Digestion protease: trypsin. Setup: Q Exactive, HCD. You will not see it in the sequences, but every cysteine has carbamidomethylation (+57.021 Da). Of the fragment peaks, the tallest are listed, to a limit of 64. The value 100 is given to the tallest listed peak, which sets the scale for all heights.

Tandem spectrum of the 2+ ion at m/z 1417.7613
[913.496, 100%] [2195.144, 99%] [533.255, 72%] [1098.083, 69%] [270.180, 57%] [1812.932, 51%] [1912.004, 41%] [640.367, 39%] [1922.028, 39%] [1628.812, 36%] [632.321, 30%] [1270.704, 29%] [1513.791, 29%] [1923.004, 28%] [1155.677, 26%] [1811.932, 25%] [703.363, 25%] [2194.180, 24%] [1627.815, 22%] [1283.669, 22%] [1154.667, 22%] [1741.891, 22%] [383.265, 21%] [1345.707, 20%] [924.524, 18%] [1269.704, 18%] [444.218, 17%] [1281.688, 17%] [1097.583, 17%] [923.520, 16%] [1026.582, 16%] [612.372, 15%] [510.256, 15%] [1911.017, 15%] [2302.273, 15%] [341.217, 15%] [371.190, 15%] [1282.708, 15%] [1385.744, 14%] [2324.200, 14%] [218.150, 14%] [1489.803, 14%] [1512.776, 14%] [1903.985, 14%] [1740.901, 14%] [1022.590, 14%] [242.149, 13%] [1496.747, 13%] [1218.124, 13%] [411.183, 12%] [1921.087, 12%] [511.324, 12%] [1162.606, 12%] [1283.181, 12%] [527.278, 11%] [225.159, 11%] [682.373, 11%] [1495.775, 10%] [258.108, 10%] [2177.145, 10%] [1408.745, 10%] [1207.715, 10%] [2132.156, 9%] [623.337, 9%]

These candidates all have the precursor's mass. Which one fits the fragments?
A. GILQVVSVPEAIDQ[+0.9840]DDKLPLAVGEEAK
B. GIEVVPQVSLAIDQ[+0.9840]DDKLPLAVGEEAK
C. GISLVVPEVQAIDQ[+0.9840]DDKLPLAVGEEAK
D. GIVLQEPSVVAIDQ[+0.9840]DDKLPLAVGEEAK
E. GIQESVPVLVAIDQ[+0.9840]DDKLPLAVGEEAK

Answer: D

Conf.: 0.85
Identified fragments:
| m/z | ion |
|---|---|
| 218.150 | y2 |
| 533.255 | y5 |
| 632.321 | y6 |
| 703.363 | y7 |
| 913.496 | y9 |
| 1026.582 | y10 |
| 1154.667 | y11 |
| 1269.704 | y12 |
| 1513.791 | y14 |
| 1628.812 | y15 |
| 1741.891 | y16 |
| 1812.932 | y17 |
| 1912.004 | y18 |
| 2195.144 | y21 |
| 1098.083 | y21^2 |
| 2324.200 | y22 |
| 1162.606 | y22^2 |
| 1283.181 | y24^2 |
| 270.180 | b3 |
| 383.265 | b4 |
| 511.324 | b5 |
| 640.367 | b6 |
| 923.520 | b9 |
| 1022.590 | b10 |
| 1922.028 | b18 |
| 2132.156 | b20 |
| 2302.273 | b22 |
| 1495.775 | y14-H2O |
| 1496.747 | y14-NH3 |
| 2177.145 | y21-H2O |
| 1218.124 | y23-NH3^2 |
| 623.337 | b6-NH3 |
| 1903.985 | b18-H2O |
| 612.372 | a6 |
| 1408.745 | p-H2O^2 |
| 242.149 | internal LQ |
| 258.108 | internal QE |
| 341.217 | internal VLQ |
| 371.190 | internal LQE |
| 924.524 | b9 M+1 |
| 1155.677 | y11 M+1 |